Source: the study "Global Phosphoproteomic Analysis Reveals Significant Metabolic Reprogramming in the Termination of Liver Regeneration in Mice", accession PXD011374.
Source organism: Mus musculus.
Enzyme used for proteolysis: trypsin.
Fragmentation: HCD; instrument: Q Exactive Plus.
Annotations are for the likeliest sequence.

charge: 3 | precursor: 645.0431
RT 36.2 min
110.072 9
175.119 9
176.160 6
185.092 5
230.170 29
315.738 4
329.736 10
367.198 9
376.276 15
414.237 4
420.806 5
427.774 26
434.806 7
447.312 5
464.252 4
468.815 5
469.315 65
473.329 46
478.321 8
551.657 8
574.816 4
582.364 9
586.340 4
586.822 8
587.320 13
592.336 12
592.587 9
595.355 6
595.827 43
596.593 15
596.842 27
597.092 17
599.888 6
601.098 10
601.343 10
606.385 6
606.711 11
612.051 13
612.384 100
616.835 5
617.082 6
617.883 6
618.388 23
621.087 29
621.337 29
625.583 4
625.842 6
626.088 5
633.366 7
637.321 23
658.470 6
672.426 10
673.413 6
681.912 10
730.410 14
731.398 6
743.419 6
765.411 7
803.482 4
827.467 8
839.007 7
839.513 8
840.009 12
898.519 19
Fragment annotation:
612.384 p-H3PO4³⁺
469.315 b5-H3PO4²⁺
473.329 y2
230.170 whole tag
898.519 y6
376.276 y1
672.426 y4
681.912 b9-H3PO4²⁺
329.736 b2²⁺
582.364 b7-H3PO4²⁺
434.806 b4²⁺
617.883 b8-H3PO4²⁺
658.470 b2
First choice: (tmt)-AK(tmt)PLS(ph)PEAQPK(tmt) - secure, 99%
Chemical formula: C76[13C]12H149N17[15N]3O25P
Precursor mass error: +1.1 ppm
Share of listed intensity explained: 38%
Backbone bonds with an ion: 6 of 10
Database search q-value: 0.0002
From protein: RNA-binding protein 33 (Rbm33, Q9CXK9)
Location: 812-822
Precursor neutral mass: 1932.107 Da
Residues the ladder does not order: A1-K2, P3-L4, P6-E7, A8-Q9